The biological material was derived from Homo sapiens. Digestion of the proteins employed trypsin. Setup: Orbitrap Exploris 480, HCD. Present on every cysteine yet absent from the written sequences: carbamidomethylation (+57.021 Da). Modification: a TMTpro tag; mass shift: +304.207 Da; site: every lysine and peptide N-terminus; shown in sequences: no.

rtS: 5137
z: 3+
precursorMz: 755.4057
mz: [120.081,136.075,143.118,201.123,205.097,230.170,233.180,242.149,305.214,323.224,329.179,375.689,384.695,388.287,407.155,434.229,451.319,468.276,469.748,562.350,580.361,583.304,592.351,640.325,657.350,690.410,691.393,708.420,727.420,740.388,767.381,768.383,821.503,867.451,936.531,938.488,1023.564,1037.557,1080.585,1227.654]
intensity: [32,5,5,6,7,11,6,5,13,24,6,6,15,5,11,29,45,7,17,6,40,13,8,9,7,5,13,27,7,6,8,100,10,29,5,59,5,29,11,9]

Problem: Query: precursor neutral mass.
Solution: M = (m/z − 1.00728) × 3 = 2263.195 Da.

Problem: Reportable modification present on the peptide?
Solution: The answer is no.

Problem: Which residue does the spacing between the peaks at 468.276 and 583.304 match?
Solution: The gap comes to 115.028. The residue that fits is aspartate (D), residue mass 115.027.

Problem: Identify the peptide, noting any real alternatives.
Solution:
#1 YDGQVAVFGSDLQEK: 99%

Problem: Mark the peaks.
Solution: imm(F) at 120.081, imm(Y) at 136.075, internal FG at 205.097, internal LQ at 242.149, whole tag at 305.214, internal FGSD at 407.155, y1 at 451.319, b1 at 468.276, y2-H2O at 562.350, y2 at 580.361, b2 at 583.304, b3 at 640.325, y3-H2O at 690.410, y3-NH3 at 691.393, y3 at 708.420, a4 at 740.388, b4 at 768.383, y4 at 821.503, b5 at 867.451, y5 at 936.531, b6 at 938.488, y6 at 1023.564, b7 at 1037.557, y7 at 1080.585, y8 at 1227.654